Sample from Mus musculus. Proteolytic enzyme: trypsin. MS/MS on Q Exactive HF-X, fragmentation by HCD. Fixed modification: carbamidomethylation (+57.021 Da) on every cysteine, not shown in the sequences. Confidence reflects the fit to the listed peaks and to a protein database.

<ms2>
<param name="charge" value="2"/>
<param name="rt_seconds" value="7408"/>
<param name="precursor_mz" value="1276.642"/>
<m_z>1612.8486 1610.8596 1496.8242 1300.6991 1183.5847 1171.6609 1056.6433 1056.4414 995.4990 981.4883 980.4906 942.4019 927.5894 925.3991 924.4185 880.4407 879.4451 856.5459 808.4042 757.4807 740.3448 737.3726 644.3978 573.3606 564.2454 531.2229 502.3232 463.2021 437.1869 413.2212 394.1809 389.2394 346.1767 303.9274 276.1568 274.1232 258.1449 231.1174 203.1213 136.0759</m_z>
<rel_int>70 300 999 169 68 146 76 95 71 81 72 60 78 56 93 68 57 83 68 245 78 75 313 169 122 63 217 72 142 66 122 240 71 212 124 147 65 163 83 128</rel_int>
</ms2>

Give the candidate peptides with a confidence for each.
1. MVYSTCSLNPVEDEAVIAALLEK (prob. 0.99)

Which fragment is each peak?
276.1568  y2
389.2394  y3
502.3232  y4
573.3606  y5
644.3978  y6
757.4807  y7
856.5459  y8
927.5894  y9
1056.6433  y10
1171.6609  y11
1300.6991  y12
1496.8242  y14
1610.8596  y15
231.1174  b2
394.1809  b3
942.4019  b8
1056.4414  b9
258.1449  y2-H2O
463.2021  b4-H2O
564.2454  b5-H2O
203.1213  a2
136.0759  immonium Y
Further peaks fit a co-eluting peptide: LCYVALDFEQEMATAASSSSLEK (2+), giving b2 274.1232, b3 437.1869, y7 737.3726, y8 808.4042, y9 879.4451, y10 980.4906